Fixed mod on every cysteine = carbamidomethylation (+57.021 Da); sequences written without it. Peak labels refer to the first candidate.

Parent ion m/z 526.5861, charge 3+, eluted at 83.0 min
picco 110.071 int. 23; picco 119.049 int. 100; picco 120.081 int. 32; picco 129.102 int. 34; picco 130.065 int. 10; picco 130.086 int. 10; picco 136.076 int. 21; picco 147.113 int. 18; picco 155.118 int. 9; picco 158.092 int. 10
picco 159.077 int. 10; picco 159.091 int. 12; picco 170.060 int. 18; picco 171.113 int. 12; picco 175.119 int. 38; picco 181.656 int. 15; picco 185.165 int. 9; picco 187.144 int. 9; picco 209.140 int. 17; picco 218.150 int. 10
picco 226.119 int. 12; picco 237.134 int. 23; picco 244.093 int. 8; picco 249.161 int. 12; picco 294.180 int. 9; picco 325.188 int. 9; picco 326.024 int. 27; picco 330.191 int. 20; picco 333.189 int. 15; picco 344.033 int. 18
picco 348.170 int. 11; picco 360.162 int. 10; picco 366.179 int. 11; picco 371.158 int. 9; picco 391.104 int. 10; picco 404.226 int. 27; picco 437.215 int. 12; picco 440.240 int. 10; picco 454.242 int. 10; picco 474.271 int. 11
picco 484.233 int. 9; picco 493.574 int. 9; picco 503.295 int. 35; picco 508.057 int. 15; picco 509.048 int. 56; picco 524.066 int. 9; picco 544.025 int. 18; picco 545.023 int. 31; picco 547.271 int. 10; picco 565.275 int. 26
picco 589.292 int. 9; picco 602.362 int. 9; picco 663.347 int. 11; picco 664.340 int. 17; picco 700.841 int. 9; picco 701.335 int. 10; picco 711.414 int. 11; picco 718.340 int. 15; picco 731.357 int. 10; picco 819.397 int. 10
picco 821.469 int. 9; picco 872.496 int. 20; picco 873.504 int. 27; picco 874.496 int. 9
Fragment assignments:
* 175.119 = y1 +R
* 474.271 = y4 +EGI
* 589.292 = y5 +D
* 718.340 = y6 +E
* 819.397 = y7 +T
* 159.077 = b2 +TG
* 371.158 = b4 +DP
* 484.233 = b5 +L
* 158.092 = y1-NH3
* 701.335 = y12-H2O 2+
* 120.081 = imm. F
Best hit: TGDPLQFTEDEGIR
Assignment confidence: strong
Chemical formula: C67H104N18O26
Theoretical neutral mass: 1576.7369 Da
Matched intensity: 15%
Bond coverage: 8 of 13
Protein's organism: Mycobacterium tuberculosis
Precursor neutral mass: 1576.736 Da
Further peaks fit a co-eluting peptide: HVEAQVIADQHGNVVVAGTR, charge 4, m/z 525.78; its peaks: b2 237.134, y3 333.189, b3 366.179, y4 404.226, b4 437.215, y5 503.295, b5 565.275, y6 602.362, b6 664.340, y9 872.496

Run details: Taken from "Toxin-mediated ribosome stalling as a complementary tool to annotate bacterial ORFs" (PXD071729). Sample organism: Mycobacterium tuberculosis H37Rv. The proteins had been digested by trypsin. These spectra were measured on Orbitrap Eclipse.